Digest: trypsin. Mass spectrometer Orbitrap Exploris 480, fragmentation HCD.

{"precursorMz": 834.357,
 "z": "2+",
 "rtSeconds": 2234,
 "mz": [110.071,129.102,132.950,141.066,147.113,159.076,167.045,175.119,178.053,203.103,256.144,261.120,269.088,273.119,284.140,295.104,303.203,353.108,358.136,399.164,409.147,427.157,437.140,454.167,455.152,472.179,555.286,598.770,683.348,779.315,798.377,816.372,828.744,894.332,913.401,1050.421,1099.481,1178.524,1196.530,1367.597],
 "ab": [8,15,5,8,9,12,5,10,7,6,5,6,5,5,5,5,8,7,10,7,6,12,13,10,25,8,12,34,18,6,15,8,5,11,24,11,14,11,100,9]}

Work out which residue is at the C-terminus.
K (lysine).

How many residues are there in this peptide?
Number of residues: 17.

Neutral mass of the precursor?
A neutral mass of 1666.699 Da follows from (m/z − 1.00728) × 2.

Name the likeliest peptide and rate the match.
GGN(+0.98)AGNPWDDGAHDGVK (confidence 90%)

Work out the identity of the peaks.
147.113 -> y1 | 303.203 -> y3 | 555.286 -> y5 | 683.348 -> y7 | 798.377 -> y8 | 913.401 -> y9 | 1099.481 -> y10 | 1196.530 -> y11 | 598.770 -> y11++ | 1367.597 -> y13 | 358.136 -> b5 | 472.179 -> b6 | 129.102 -> y1-H2O | 1178.524 -> y11-H2O | 454.167 -> b6-H2O | 455.152 -> b6-NH3 | 256.144 -> int PW-CO | 284.140 -> int PW | 399.164 -> int PWD | 110.071 -> imm H

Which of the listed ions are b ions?
b5 and b6.

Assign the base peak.
For m/z 1196.530, the assignment is y11: the last 11 residues (PWDDGAHDGVK), charge 1+.

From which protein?
Jacalin-type lectin domain-containing protein (HID58_021552, A0ABQ8CWR9, Brassica napus), residues 221 to 237; the same sequence is also encoded elsewhere (other genes: 2).

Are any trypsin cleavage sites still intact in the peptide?
Missed cleavages: none.